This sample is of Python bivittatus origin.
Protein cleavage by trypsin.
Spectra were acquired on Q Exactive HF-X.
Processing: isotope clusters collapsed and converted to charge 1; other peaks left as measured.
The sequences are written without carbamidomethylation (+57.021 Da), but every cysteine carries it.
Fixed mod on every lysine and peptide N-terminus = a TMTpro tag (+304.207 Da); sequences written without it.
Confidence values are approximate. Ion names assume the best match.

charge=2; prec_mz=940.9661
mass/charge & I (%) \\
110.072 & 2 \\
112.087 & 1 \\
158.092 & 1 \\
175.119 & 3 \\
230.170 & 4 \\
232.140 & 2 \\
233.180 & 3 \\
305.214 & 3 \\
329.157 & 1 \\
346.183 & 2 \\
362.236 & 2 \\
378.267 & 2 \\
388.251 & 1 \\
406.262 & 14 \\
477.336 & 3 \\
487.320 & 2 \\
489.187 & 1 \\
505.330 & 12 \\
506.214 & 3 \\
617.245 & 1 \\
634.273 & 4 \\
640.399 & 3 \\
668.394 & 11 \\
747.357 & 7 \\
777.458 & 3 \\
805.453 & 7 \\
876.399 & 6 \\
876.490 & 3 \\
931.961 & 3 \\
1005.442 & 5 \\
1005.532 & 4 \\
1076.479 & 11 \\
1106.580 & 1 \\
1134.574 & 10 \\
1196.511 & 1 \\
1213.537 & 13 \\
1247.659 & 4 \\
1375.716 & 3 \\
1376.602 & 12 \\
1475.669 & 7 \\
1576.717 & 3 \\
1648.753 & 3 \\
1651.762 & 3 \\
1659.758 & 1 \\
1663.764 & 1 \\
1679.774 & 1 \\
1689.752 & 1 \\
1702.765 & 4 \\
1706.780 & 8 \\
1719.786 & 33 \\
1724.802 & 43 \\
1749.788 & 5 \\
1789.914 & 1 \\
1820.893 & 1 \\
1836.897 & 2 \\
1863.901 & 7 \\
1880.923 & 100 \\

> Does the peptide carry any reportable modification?
No.

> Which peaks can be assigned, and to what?
175.119 (y1), 232.140 (y2), 346.183 (y3), 506.214 (y4), 634.273 (y5), 747.357 (y6), 876.399 (y7), 1005.442 (y8), 1076.479 (y9), 1213.537 (y10), 1376.602 (y11), 1475.669 (y12), 406.262 (b1), 505.330 (b2), 668.394 (b3), 805.453 (b4), 876.490 (b5), 1005.532 (b6), 1134.574 (b7), 1247.659 (b8), 1375.716 (b9), 158.092 (y1-NH3), 329.157 (y3-NH3), 489.187 (y4-NH3), 617.245 (y5-NH3), 1196.511 (y10-NH3), 487.320 (b2-H2O), 378.267 (a1), 477.336 (a2), 640.399 (a3), 777.458 (a4), 1106.580 (a7), 931.961 (parent-H2O++), 1880.923 (parent), 110.072 (imm(H)), 112.087 (imm(R-NH3)), 305.214 (tag ion)

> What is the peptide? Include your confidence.
TVYHAEEIQCNGR, 99%

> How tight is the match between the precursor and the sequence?
Since the calculated m/z is 940.9658, the error works out to +0.3 ppm.

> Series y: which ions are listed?
y1, y2, y3, y4, y5, y6, y7, y8, y9, y10, y11 and y12.

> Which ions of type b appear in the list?
b1, b2, b3, b4, b5, b6, b7, b8 and b9.

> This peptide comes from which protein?
Cysteine and glycine-rich protein 3 (CSRP3, A0A9F2W7M5), residues 16 to 28.